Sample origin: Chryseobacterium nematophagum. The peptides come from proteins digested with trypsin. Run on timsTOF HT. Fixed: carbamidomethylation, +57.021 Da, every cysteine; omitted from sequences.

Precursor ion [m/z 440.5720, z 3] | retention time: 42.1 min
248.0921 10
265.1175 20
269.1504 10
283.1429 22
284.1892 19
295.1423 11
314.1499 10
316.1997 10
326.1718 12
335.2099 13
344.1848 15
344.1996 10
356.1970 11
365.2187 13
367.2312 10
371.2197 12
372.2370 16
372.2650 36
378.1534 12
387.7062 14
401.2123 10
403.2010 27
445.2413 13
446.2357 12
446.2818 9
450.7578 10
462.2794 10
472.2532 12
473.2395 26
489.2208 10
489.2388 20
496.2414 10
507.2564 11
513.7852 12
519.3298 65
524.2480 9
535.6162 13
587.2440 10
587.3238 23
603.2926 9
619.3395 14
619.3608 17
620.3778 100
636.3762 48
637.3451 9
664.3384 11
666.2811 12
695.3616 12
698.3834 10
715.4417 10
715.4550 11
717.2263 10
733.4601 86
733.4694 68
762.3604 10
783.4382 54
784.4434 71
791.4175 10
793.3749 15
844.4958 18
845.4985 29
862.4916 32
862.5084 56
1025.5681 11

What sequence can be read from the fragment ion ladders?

Neutral precursor mass: 1318.694 Da, from m/z 440.5720 at charge 3+.

y ions in order from the C-terminus, measured from water plus a proton (19.018):
y? 372.2650: +353.2472 = a gap, left open
y? 519.3298: +147.0648 = F
y? 620.3778: +101.0480 = T
y? 733.4601: +113.0823 = L/I
y? 862.5084: +129.0483 = E
y? 1025.5681: +163.0597 = Y
Remainder from the last y ion to MH+: 294.13 = a gap consistent with F + F

b series, N-terminal end first, starting from the mass of a proton (1.007):
b2 295.1423: +294.1350 = a gap consistent with F + F
b4 587.2440: +292.1017 = a gap that fits E + Y (order open)

So far the sequence reads {294.1350}YELTF{353.2472}, with masses in place of the unread parts. Leu and Ile weigh the same, so both are written L.

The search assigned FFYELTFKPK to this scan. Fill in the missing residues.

The gap of 294.1350 is FF, calculated 294.137.
The gap of 353.2472 is KPK, calculated 353.243.
Total: 1318.696 Da calculated, 1318.694 Da from the precursor.

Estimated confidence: confident
Explained peaks: 295.14 [b2], 326.17 [int. ELT-H2O], 344.18 [int. ELT], 367.23 [y6²⁺], 372.27 [y3], 519.33 [y4], 587.24 [b4], 620.38 [y5], 715.46 [y6-H2O], 733.46 [y6], 844.50 [y7-H2O], 862.51 [y7], 1025.57 [y8]